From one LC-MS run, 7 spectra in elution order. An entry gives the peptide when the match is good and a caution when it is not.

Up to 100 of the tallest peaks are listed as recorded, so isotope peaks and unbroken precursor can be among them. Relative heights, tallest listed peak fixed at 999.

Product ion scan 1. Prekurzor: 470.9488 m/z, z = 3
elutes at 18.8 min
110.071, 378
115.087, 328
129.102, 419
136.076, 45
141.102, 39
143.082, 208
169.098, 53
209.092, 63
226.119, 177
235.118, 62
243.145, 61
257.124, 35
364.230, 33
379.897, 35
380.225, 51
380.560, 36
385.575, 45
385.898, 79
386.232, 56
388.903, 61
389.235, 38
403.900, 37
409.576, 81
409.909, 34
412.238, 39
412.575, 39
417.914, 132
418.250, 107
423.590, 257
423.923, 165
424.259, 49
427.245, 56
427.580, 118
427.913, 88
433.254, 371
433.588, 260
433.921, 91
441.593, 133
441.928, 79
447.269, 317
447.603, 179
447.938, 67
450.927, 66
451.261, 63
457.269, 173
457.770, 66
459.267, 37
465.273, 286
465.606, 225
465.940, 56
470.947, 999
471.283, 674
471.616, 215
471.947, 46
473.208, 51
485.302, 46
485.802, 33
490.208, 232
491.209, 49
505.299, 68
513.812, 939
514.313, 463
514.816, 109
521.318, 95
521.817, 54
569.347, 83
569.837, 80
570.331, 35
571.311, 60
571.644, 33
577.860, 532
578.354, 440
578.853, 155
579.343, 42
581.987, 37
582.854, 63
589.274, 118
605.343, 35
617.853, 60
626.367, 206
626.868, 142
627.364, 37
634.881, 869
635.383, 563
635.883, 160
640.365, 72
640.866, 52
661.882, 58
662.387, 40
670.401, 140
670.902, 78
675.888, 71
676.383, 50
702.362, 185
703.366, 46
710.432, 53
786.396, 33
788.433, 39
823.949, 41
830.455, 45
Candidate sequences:
1. AANKGNKPRVRSI (confidence 0.95)
Peak identities:
  115.09 a2
  143.08 b2
  243.15 int. NK
  257.12 b3
  364.23 y6++
  385.58 y10+++
  423.59 y11+++
  423.92 y11+++ M+1
  424.26 y11+++ M+2
  447.27 y12+++
  447.60 y12+++ M+1
  447.94 y12+++ M+2
  465.27 precursor-NH3+++
  465.61 precursor-NH3+++ M+1
  465.94 precursor-NH3+++ M+2
  470.95 precursor+++
  471.28 precursor+++ M+1
  471.62 precursor+++ M+2
  471.95 precursor+++ M+3
  485.30 y8++
  485.80 y8++ M+1
  505.30 y9-NH3++
  513.81 y9++
  514.31 y9++ M+1
  514.82 y9++ M+2
  569.35 y10-NH3++
  577.86 y10++
  626.37 y11-NH3++
  626.87 y11-NH3++ M+1
  627.36 y11-NH3++ M+2
  634.88 y11++
  635.38 y11++ M+1
  635.88 y11++ M+2
  640.37 b12++
  640.87 b12++ M+1
  661.88 y12-NH3++
  662.39 y12-NH3++ M+1
  670.40 y12++
  670.90 y12++ M+1
  710.43 y6-NH3

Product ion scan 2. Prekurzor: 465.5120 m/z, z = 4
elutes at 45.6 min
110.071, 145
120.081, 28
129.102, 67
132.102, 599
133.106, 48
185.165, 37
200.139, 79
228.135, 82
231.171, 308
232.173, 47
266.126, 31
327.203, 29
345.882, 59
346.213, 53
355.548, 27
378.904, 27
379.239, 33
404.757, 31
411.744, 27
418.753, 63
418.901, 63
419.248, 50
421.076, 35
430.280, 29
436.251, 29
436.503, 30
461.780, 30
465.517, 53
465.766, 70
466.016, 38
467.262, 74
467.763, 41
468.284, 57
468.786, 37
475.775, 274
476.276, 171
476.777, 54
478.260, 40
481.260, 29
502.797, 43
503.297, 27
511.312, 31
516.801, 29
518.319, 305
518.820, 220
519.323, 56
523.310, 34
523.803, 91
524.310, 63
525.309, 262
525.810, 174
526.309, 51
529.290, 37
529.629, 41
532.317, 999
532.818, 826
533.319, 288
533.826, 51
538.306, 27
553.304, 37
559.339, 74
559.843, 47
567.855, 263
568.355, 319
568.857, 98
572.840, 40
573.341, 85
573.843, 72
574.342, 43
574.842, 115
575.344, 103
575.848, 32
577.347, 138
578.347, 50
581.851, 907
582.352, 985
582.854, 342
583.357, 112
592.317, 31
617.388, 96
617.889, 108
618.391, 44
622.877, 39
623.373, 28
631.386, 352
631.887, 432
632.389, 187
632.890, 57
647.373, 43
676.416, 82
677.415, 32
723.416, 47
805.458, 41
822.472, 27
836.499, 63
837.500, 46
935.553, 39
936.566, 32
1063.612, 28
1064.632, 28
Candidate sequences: not identified

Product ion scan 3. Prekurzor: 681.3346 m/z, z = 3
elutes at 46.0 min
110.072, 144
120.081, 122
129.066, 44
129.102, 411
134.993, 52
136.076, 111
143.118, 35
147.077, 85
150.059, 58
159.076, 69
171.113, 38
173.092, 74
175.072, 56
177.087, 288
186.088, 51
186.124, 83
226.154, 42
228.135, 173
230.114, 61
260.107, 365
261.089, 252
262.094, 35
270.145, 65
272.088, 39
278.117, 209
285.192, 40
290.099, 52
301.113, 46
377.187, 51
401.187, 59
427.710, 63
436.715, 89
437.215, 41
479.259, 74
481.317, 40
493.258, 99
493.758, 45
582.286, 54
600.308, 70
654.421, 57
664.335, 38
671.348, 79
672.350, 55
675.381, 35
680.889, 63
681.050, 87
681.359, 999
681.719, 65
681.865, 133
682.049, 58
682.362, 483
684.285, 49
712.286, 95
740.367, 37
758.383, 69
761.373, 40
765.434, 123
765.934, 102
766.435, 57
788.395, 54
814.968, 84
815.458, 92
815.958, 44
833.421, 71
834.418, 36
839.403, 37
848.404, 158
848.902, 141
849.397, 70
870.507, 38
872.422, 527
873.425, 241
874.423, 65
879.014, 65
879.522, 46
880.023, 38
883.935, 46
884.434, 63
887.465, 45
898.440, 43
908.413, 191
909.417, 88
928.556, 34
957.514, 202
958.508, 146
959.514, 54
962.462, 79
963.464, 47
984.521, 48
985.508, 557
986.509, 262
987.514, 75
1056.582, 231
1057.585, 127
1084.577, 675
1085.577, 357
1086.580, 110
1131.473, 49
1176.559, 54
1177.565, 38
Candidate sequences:
1. SSDLDGHPVPKQAFTDVATG (confidence 0.90)
Peak identities:
  110.07 H immonium
  120.08 F immonium
  147.08 a2
  159.08 y2-H2O
  175.07 b2
  177.09 y2
  230.11 y3-H2O
  272.09 b3-H2O
  290.10 b3
  712.29 b7
  740.37 b14++
  839.40 b16-H2O++
  848.40 b16++
  848.90 b16++ M+1
  849.40 b16++ M+2
  908.41 b9
  909.42 b9 M+1

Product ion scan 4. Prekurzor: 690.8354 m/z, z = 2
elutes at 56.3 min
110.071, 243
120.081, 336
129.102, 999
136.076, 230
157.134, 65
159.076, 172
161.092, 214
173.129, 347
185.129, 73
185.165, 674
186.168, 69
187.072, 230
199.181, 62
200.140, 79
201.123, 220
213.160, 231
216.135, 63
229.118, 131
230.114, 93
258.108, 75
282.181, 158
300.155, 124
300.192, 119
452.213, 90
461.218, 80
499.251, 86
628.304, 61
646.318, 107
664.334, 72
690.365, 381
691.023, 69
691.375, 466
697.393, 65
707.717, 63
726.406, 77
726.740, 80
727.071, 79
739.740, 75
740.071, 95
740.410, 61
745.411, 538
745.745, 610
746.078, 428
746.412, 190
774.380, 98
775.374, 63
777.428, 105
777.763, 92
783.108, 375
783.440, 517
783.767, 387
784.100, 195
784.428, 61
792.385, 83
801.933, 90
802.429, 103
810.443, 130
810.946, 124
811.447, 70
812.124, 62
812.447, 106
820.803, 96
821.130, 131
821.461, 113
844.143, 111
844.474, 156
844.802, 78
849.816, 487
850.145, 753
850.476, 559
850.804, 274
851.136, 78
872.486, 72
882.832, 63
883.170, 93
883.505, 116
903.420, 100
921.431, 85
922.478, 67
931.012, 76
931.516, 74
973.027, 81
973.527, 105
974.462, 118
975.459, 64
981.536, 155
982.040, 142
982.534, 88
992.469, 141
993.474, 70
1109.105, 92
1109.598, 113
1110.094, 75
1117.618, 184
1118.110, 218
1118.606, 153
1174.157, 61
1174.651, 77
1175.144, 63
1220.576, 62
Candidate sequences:
1. ESKTAFQEALDAA (confidence 0.90)
Peak identities:
  120.08 F immonium
  161.09 y2
  258.11 y3-H2O
  452.21 b8-H2O++
  461.22 b8++
  499.25 b5-H2O
  646.32 b12++
  664.33 b6
  774.38 b7-H2O
  792.39 b7
  903.42 b8-H2O
  921.43 b8
  974.46 b9-H2O
  975.46 b9-H2O M+1
  992.47 b9
  993.47 b9 M+1
  1220.58 b11

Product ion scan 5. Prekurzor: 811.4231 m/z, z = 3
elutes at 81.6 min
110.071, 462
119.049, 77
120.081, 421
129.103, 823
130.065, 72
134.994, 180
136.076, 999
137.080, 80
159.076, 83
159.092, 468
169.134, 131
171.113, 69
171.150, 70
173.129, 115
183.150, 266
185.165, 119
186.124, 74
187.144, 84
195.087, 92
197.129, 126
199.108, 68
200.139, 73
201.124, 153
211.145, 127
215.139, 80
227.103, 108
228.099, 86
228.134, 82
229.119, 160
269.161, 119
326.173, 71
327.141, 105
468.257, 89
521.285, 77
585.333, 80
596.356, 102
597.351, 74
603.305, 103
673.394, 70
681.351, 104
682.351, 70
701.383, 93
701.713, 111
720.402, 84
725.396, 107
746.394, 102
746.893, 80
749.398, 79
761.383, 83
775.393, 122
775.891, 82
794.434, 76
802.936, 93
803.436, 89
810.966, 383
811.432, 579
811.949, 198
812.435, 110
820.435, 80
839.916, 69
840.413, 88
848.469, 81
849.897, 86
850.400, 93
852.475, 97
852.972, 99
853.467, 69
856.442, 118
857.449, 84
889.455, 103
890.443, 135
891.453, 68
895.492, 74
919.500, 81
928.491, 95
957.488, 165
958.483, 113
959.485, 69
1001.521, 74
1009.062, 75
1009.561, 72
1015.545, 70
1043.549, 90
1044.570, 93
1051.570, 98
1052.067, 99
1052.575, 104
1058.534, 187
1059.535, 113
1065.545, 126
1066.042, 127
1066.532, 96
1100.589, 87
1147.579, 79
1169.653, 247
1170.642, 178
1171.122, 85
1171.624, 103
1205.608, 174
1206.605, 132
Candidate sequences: no reliable match

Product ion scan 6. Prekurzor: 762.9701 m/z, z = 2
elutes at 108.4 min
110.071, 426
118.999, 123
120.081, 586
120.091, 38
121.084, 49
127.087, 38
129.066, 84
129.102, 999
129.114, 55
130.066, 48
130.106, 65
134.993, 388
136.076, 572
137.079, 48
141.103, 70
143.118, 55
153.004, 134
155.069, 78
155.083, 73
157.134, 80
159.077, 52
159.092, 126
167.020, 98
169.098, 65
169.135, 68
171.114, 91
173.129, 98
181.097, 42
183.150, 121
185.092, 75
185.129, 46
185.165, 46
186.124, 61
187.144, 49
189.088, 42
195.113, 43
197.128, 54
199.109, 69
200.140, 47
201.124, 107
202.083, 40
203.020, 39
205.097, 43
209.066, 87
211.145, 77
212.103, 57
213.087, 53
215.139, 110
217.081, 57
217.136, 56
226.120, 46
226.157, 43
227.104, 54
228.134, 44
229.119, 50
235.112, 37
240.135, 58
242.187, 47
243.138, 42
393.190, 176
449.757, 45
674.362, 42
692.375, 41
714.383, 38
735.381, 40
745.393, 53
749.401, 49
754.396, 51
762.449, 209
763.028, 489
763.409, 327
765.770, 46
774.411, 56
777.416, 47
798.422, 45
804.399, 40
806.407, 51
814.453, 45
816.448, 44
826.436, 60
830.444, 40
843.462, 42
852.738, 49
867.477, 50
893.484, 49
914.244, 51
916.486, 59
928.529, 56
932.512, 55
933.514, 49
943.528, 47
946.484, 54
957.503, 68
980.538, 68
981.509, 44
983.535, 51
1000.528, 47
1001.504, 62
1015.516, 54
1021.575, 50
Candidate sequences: none found

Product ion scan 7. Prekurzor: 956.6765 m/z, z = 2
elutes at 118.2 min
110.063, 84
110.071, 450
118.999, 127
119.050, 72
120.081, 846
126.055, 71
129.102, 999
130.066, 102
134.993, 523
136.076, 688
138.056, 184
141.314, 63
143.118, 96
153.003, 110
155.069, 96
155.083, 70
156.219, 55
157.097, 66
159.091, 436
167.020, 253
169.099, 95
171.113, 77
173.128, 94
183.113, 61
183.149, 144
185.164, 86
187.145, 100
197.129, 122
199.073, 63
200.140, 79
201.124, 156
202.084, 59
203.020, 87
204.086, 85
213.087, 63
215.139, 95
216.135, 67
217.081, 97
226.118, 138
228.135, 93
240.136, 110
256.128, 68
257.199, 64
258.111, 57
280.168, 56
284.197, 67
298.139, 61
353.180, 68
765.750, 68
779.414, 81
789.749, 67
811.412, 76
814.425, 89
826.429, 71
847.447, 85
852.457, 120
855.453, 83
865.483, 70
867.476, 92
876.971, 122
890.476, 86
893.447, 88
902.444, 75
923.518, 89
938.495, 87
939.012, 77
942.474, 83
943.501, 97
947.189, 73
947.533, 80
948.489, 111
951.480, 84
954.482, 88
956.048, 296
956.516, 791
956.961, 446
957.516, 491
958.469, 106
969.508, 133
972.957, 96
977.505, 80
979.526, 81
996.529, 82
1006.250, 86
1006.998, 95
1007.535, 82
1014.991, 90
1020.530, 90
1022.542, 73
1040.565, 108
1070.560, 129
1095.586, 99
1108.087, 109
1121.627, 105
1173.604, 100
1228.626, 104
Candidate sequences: not identified

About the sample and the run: Organisms in this study: Escherichia coli and Homo sapiens. The study asks whether proteasome-derived peptides act as antimicrobial defense peptides and how proteasome composition changes during bacterial infection. A549 lung epithelial cells were infected with Salmonella enterica for 1 or 4 hours in triplicate and analysed by whole-cell shotgun proteomics, peptidomics of proteasome-derived peptides (MAPP) and proteasome pull-down proteomics. Sample details: strain: A549; material: cells. No protease was used to prepare these peptides. The measurements used Orbitrap Exploris 480 as the mass spectrometer and HCD for fragmentation.